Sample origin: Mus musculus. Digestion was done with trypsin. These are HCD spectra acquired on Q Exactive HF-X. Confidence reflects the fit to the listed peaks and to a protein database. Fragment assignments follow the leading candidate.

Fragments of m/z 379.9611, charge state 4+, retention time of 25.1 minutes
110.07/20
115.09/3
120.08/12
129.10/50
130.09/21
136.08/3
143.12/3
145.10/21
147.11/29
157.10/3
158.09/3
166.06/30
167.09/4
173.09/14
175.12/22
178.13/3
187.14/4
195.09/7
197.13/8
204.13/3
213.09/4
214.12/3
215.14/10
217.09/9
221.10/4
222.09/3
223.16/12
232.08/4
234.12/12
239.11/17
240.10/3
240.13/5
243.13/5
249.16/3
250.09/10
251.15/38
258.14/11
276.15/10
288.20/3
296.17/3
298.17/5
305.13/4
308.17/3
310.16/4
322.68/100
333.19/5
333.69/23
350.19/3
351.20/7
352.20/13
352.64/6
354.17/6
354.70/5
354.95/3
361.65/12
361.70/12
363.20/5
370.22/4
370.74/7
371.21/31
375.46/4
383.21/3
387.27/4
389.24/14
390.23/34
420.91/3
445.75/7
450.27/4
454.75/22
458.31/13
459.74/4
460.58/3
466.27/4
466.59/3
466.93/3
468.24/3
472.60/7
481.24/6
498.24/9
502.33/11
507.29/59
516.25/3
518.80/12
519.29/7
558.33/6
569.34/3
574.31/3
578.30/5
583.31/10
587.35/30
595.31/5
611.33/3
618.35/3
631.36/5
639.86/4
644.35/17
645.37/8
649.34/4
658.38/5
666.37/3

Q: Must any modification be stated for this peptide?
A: No reportable modification.

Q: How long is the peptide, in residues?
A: Its length is 12 residues.

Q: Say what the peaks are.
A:
175.12 → y1+ +R
298.17 → y4++ +TYR
666.37 → y5+ +A
333.69 → y5++
390.23 → y6++ +I
454.75 → y7++ +E
518.80 → y8++ +K
583.31 → y9++ +E
639.86 → y10++ +L
472.60 → y11+++ +H
354.70 → y11++++
239.11 → b2+ +TH
352.20 → b3+ +L
481.24 → b4+ +E
308.17 → b8+++
158.09 → y1-NH3+
578.30 → y4-NH3+
649.34 → y5-NH3+
445.75 → y7-H2O++
574.31 → y9-H2O++
631.36 → y10-NH3++
221.10 → b2-H2O+
296.17 → b5-H2O++
375.46 → prec-H2O++++
110.07 → imm. H
136.08 → imm. Y
354.95 → y11++++ iso1

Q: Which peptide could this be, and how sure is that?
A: THLEKEIATYRR
Certainty: secure, 99%
Next best: none
Likely interfering peptide: IHGVGFK [z=2] - y1+ 147.11, b2+ 251.15, y3+ 351.20, y4+ 450.27, y5+ 507.29, b6+ 611.33, y6+ 644.35